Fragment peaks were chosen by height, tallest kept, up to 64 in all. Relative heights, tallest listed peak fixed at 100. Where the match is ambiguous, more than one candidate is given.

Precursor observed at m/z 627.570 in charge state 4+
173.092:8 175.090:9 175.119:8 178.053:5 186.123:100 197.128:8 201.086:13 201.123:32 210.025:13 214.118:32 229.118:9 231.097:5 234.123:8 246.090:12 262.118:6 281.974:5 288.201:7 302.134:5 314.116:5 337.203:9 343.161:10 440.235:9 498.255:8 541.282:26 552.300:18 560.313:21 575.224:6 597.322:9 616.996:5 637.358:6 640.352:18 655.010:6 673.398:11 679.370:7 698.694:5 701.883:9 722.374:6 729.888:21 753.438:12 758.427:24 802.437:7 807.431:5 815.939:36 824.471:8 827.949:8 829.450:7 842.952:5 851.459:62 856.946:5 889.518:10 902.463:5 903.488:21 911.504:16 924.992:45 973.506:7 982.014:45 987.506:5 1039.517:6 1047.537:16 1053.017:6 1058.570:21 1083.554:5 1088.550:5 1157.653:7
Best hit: NVEAMNFADIERTITELGEKAR
Reliability: very high
Close rivals: -
PTMs: none; Backbone bonds with an ion: 15 of 21; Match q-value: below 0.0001; Protein match: Dihydrolipoyllysine-residue succinyltransferase component of 2-oxoglutarate dehydrogenase complex, mitochondrial (DLST, P36957); Residues: 334-355; Residues whose order the peaks leave open: N1-V2, R12-I14, G18-A21
Ions assigned:
int. EA-CO	173.092
y1	175.119
a2	186.123
int. EA	201.086
b2	214.118
int. TE	231.097
int. NF-CO	234.123
int. MN	246.090
int. NF	262.118
y6++	337.203
b3	343.161
y5	560.313
y16+++	616.996
y11++	637.358
y17+++	655.010
y6	673.398
y18+++	698.694
y12++	701.883
y19+++	722.374
y13++	758.427
y7	802.437
y14-NH3++	807.431
y14++	815.939
y15-NH3++	842.952
y15++	851.459
y8	903.488
y16++	924.992
y17-NH3++	973.506
y17++	982.014
y18++	1047.537
Probable second peptide in the scan: DLPVTEAVFSALVTGHAR (3+, m/z 628.34): b2 229.118, y4 440.235, y5 541.282, y6 640.352, y7 753.438, y8 824.471, y9 911.504, y10 1058.570

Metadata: Organisms in this study: Homo sapiens and Mus musculus. Cleaved with trypsin. Source instrument: Q Exactive.